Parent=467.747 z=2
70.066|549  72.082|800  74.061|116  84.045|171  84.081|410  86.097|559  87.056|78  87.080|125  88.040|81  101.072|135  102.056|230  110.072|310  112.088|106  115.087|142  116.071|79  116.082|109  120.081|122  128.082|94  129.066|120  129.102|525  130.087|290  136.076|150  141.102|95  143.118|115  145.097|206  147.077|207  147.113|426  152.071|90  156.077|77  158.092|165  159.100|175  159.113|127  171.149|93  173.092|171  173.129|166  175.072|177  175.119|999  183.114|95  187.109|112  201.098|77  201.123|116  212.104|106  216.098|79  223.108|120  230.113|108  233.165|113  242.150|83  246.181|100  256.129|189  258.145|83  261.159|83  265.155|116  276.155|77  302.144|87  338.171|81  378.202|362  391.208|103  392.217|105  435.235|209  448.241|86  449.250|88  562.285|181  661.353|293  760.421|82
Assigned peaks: {"147.113": "y1", "276.155": "y2", "448.241": "y4", "562.285": "y5", "661.353": "y6", "760.421": "y7", "175.072": "b2", "129.102": "y1-H2O", "130.087": "y1-NH3", "258.145": "y2-H2O", "256.129": "b3-H2O", "147.077": "a2", "72.082": "immonium V", "74.061": "immonium T", "84.045": "immonium E-H2O", "84.081": "immonium K-NH3", "87.056": "immonium N", "102.056": "immonium E"}
Ranking:
1. SSVVNTAEK, 99%
Mods: none; Formula: C38H67N11O16; Calculated monoisotopic mass: 933.4767 Da; Cleavages seen: 6 of 8; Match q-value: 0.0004; From protein: Thialysine N-epsilon-acetyltransferase (D2023.4, O17731); Protein positions: 32-40; Protein's organism: Caenorhabditis elegans

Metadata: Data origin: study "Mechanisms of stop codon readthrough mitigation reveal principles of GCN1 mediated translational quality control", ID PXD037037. Species in the dataset: Caenorhabditis elegans and Homo sapiens. Enzyme: trypsin. How were the spectra acquired? On Q Exactive HF, using HCD.